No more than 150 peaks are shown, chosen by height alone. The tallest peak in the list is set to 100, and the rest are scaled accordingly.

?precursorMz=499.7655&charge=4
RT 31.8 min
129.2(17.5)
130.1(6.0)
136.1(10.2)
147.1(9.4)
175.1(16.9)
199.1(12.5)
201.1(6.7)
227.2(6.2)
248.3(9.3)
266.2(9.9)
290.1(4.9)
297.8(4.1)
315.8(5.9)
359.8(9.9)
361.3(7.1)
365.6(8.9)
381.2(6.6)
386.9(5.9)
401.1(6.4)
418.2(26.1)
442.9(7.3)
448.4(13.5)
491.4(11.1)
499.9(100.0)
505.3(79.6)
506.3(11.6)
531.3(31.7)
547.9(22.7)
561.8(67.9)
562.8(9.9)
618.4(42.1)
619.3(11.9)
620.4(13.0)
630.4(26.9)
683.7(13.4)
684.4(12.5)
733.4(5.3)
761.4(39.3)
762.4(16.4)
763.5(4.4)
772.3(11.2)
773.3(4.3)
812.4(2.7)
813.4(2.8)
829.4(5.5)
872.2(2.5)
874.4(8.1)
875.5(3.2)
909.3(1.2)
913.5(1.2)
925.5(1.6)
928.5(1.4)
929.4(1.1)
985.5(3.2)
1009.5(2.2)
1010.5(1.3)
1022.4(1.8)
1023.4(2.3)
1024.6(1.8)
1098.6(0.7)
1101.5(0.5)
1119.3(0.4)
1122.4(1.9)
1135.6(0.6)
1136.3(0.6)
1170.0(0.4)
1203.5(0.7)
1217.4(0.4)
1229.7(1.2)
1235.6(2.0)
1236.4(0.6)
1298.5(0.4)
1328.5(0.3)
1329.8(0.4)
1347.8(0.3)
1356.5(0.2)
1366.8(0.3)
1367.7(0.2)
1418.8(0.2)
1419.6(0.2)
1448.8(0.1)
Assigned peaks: y1 +R (175.1) | y2 +D (290.1) | y3 +K (418.2) | y4 +L (531.3) | y5 +V (630.4) | y5++ (315.8) | y6 +M (761.4) | y6++ (381.2) | y7 +I (874.4) | y10 +QNI (1229.7) | y16+++ (620.4) | b8++ (448.4) | b9 +N (1009.5) | b9++ (505.3) | b10 +I (1122.4) | b10++ (561.8) | b11 +I (1235.6) | b11++ (618.4) | b12++ +M (683.7) | b13++ +V (733.4) | y3-NH3 (401.1) | y4++ or b3 (266.2) | y6 13C (762.4) | y7 13C (875.5) | b9 13C (1010.5) | b11 13C (1236.4)
Match: HGAEDRTQNIIMVLKDR
Probability correct: 99%
Other possibilities: none in contention
Formula: C83H142N28O27S; Bonds covered: 11 of 16; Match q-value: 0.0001; From protein: Protein unc-13 homolog A (Unc13a, Q4KUS2); Residues: 623-639; Taxon: Mus musculus; Observed mass: 1995.033 Da; Order not shown by the fragments: G2-T7

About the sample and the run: Sample: Mus musculus. Recorded for this sample: strain: Swiss; material: brain synaptic membrane fraction; time: postnatal day 15; extract: co-immunoprecipitation, on-bead tryptic digest. Proteins were subjected to digestion with trypsin. These are HCD spectra acquired on Orbitrap Fusion. Fragment tolerance: 0.5 m/z.